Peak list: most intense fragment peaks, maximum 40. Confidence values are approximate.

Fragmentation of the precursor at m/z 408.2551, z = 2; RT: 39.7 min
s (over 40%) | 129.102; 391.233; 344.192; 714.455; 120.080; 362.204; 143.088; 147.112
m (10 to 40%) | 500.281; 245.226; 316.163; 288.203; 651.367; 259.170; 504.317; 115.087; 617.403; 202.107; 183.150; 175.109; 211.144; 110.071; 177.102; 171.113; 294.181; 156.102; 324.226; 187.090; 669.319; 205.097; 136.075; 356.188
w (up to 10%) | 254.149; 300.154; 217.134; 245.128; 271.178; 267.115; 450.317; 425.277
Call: TPLLPFK (prob. 99%)
Modifications: none
Elemental formula: C41H66N8O9
Calculated monoisotopic mass: 814.4953 Da
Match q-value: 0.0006
Measured neutral mass: 814.496 Da
Residues whose order the peaks leave open: none
Labelled peaks:
imm. F 120.080
y1-H2O 129.102
y1 147.112
a2 171.113
y2 294.181
internal PLL 324.226
y3 391.233
b4 425.277
y4 504.317
y5 617.403
y6 714.455

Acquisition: Proteolytic enzyme: trypsin.